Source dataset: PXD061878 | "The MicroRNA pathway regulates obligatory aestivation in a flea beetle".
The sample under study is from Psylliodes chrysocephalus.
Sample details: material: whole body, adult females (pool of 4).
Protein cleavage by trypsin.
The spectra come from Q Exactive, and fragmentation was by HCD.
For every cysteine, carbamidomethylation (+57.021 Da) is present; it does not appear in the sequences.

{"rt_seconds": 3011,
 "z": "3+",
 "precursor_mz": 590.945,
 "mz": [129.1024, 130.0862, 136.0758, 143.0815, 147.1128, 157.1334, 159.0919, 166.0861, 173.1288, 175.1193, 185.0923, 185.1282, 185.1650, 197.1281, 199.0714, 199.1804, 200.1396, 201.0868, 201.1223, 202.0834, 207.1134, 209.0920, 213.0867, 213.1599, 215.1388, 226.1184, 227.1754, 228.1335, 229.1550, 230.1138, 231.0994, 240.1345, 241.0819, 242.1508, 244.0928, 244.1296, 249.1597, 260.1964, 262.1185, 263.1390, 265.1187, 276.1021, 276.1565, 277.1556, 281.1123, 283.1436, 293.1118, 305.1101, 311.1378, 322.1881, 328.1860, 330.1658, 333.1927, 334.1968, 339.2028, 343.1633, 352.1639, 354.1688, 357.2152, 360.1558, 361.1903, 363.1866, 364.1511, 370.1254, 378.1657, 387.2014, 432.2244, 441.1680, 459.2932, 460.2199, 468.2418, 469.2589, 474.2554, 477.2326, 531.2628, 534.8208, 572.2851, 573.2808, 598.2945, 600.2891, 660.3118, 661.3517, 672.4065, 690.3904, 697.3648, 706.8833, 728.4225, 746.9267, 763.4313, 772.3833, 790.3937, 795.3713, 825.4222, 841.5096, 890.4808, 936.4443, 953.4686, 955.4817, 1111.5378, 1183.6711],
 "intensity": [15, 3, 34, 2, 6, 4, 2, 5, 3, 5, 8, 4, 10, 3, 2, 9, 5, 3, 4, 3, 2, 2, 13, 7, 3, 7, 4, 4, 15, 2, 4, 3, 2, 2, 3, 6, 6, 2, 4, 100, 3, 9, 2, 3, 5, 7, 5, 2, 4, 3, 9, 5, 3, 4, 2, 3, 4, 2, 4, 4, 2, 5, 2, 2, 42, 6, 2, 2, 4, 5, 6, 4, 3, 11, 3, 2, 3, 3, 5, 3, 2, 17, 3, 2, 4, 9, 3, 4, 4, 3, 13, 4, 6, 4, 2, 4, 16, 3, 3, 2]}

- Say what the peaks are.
  147.1128 y1 +K, 276.1565 y2 +E, 363.1866 y3 +S, 477.2326 y4 +N, 661.3517 y6 +AL, 790.3937 y7 +E, 953.4686 y8 +Y, 1111.5378 y10 +SA, 276.1021 b3 +SGM, 460.2199 b5 +LA, 531.2628 b6 +A, 660.3118 b7 +E, 129.1024 y1-H2O, 130.0862 y1-NH3, 230.1138 y4-H2O²⁺, 573.2808 y5-NH3, 772.3833 y7-H2O, 936.4443 y8-NH3, 364.1511 internal AYE, 136.0758 imm Y

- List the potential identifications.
  SGMLAAESAYEALNSEK
Estimated confidence: confident
Close rivals: n/a

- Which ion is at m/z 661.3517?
  The peak at m/z 661.3517 belongs to y6, i.e. the last 6 residues (ALNSEK), charge 1+.